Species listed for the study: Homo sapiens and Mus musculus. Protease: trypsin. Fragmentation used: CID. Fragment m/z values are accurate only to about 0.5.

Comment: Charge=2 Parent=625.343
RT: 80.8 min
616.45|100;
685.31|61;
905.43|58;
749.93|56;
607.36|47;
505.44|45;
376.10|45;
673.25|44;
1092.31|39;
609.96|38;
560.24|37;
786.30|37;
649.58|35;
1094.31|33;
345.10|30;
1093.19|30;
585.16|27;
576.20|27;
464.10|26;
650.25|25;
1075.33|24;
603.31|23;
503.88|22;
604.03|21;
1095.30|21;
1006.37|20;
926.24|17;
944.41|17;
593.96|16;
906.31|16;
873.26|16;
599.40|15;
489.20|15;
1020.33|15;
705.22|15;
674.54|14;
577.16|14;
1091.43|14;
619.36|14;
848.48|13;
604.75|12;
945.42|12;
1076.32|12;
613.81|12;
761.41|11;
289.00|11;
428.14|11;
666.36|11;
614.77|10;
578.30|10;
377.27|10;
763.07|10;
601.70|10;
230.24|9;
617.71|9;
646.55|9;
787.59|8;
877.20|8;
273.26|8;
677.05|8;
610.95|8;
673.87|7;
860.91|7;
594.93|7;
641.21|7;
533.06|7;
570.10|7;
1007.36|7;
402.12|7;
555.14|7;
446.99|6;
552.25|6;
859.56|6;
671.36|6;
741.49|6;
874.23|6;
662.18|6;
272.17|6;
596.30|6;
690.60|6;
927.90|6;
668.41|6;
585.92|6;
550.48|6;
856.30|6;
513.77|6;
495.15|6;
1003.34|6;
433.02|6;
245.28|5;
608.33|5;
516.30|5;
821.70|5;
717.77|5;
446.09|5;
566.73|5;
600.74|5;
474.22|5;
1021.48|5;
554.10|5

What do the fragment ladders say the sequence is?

A neutral mass of 1248.671 Da follows from the precursor at m/z 625.343 with charge 2+.

y series, C-terminal residue first, counted from water plus a proton (19.018):
y 464.10: +445.08 = an unresolved gap
y 761.41: +297.31 = possibly C(+57.02) + H (order not shown)
y 848.48: +87.07 = S
y 905.43: +56.95 = G
From the final y ion to the full peptide (MH+): 344.25 = D with the terminal +229.16

b ions: N-terminus first, starting mass one proton (1.007):
b1 345.10: +344.09 = D with the terminal +229.16
b2 402.12: +57.02 = G
b3 489.20: +87.08 = S
b4 560.24: +71.04 = A
b5 673.25: +113.01 = L/I
b6 786.30: +113.05 = L/I
b7 873.26: +86.96 = S
b8 944.41: +71.15 = A
b9 1075.33: +130.92 = M
The gap from the last b ion to the whole peptide (MH+, less water) is 156.34, which corresponds to R

Answer: the peptide is (tmt)-DGSALISAMR, with calculated mass 1248.670 Da. Caveat: nothing in these steps tells L from I.

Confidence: confident, 99%
Peak annotations: 289.00 is y2-NH3 or y5(2+) | 345.10 is b1 | 402.12 is b2 | 446.09 is y4-H2O | 464.10 is y4 | 489.20 is b3 | 560.24 is b4 | 616.45 is precursor-H2O(2+) | 673.25 is b5 | 761.41 is y7 | 786.30 is b6 | 848.48 is y8 | 873.26 is b7 | 874.23 is b7+i | 905.43 is y9 | 906.31 is y9+i | 944.41 is b8 | 945.42 is b8+i | 1075.33 is b9 | 1076.32 is b9+i